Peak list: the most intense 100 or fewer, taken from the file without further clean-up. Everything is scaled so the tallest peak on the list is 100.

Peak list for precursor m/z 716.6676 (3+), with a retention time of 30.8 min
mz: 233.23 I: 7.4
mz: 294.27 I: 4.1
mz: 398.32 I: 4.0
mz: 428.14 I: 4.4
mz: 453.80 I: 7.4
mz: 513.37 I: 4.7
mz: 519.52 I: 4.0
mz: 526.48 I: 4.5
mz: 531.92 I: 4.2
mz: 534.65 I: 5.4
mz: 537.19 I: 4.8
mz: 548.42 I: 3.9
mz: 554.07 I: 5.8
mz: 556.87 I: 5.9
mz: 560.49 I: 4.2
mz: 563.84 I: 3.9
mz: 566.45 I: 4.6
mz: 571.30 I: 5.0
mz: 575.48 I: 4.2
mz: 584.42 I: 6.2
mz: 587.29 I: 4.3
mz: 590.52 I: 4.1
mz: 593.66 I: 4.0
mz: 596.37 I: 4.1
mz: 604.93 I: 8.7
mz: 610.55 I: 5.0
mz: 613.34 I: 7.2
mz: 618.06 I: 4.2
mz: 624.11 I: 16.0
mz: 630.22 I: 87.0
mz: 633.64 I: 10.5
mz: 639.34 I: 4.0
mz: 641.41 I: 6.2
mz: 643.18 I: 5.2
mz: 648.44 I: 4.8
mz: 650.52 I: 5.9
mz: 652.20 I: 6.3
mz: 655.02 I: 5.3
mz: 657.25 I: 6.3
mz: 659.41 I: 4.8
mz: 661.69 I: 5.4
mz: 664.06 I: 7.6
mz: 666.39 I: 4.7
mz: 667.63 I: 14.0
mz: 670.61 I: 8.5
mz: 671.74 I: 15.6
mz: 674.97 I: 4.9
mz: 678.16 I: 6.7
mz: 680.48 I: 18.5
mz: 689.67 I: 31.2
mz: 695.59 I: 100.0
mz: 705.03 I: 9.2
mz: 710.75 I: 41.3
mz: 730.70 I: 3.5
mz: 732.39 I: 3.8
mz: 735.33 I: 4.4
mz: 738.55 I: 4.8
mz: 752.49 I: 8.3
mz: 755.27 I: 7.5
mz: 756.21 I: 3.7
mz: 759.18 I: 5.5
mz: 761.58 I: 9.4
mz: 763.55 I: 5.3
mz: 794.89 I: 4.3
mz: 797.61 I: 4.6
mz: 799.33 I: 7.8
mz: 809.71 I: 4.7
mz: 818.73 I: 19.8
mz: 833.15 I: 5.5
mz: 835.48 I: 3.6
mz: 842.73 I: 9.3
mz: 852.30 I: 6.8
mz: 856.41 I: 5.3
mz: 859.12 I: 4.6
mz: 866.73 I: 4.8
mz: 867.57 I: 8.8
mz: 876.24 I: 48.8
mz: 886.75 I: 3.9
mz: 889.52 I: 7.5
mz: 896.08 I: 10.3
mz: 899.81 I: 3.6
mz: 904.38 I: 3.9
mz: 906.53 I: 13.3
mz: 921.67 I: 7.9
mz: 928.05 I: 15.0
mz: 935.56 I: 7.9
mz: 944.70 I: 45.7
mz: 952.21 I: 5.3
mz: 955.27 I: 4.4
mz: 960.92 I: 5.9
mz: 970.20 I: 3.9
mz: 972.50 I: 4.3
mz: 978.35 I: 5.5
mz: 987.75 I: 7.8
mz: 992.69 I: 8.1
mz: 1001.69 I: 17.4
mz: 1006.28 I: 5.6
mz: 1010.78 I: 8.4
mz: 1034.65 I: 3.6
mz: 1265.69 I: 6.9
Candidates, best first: {"M(ox)LHDNQQGSSQPRQSGSFK": "99%"}
Mods: oxidation on M1; Theoretical neutral mass: 2146.9814 Da; Precursor mass error: -0.2 ppm; Organism: Pogona vitticeps
Assigned peaks:
* 233.23 = a2
* 294.27 = y2
* 398.32 = b3
* 604.93 = y11(2+)
* 624.11 = y17-H2O(3+) or y12-H2O(2+)
* 630.22 = y17(3+)
* 633.64 = y12(2+)
* 670.61 = b12(2+)
* 710.75 = parent-H2O(3+)
* 752.49 = y14-H2O(2+)
* 755.27 = b6
* 756.21 = b6+i
* 761.58 = y14(2+)
* 818.73 = y15(2+)
* 876.24 = y16(2+)
* 906.53 = y8
* 928.05 = b17(2+)
* 944.70 = y17(2+)
* 992.69 = b18-H2O(2+) or y18-NH3(2+)
* 1001.69 = b18(2+)
* 1034.65 = y9
* 1265.69 = y12

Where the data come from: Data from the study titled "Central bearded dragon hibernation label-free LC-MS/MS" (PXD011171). The sample analysed here came from Pogona vitticeps. The proteins were cleaved with trypsin. Data were collected on Orbitrap Fusion Lumos. Fragment m/z values are accurate only to about 0.5.